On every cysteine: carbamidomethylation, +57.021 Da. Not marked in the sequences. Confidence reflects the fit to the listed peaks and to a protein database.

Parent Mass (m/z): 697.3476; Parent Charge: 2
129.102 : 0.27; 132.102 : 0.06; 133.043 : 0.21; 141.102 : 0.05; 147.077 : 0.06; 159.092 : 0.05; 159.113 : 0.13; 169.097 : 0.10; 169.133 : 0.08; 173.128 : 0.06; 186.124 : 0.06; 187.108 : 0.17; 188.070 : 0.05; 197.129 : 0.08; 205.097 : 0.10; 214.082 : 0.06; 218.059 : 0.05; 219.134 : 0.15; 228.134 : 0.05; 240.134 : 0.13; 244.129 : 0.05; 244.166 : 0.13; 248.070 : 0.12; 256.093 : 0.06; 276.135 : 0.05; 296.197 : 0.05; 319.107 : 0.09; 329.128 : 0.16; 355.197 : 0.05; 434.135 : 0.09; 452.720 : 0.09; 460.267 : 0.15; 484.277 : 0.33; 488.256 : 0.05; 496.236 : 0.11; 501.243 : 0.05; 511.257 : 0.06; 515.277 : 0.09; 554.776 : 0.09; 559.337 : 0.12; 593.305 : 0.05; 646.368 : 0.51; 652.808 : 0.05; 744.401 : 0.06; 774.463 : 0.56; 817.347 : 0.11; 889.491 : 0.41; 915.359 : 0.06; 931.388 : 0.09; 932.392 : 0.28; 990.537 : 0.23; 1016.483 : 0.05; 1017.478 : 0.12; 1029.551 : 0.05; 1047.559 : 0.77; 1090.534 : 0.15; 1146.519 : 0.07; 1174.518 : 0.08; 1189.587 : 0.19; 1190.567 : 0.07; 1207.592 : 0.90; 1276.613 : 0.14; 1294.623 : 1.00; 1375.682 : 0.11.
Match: VSCGTDKSVRVW, 0.99
Formula: C59H96N18O19S; Calculated monoisotopic mass: 1392.6820 Da; Source protein: U5 small nuclear ribonucleoprotein 40 kDa protein (snrp-40.1, Q19211)
Fragment ions: Imm-C(cam) 133.043, Imm-W 159.092, a2 159.113, b2-H2O 169.097, b2 187.108, y1 205.097, internal CG 218.059, internal DK 244.129, internal SC 248.070, internal CGT 319.107, b3-H2O 329.128, internal CGTD 434.135, y3 460.267, y9-H2O++ 515.277, y4 559.337, y5 646.368, y6 774.463, b8-H2O 817.347, y7 889.491, y8 990.537, y9-H2O 1029.551, y9 1047.559, b10 1090.534, y10-NH3 1190.567, y10 1207.592, y11-H2O 1276.613, y11 1294.623

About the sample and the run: Sample organism: Caenorhabditis elegans. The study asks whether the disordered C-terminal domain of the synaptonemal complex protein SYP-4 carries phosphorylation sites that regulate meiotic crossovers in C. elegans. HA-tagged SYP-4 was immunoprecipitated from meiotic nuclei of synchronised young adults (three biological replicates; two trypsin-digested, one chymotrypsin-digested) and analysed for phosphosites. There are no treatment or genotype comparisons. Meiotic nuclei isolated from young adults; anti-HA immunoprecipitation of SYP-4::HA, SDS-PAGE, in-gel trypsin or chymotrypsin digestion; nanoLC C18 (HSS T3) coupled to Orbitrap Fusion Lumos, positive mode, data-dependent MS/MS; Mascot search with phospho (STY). The sample: strain: syp-4::ha(ie29); gfp::cosa-1(meIs8); genotype: HA-tagged SYP-4, GFP-tagged COSA-1; material: meiotic nuclei from germline; time: young adult (48 hours after L1); medium: peptone-enriched nematode growth medium with E. coli OP50; treatment: bait: anti-HA antibody (SYP-4::HA); extract: anti-HA immunoprecipitation, in-gel digestion. Proteins were digested with chymotrypsin.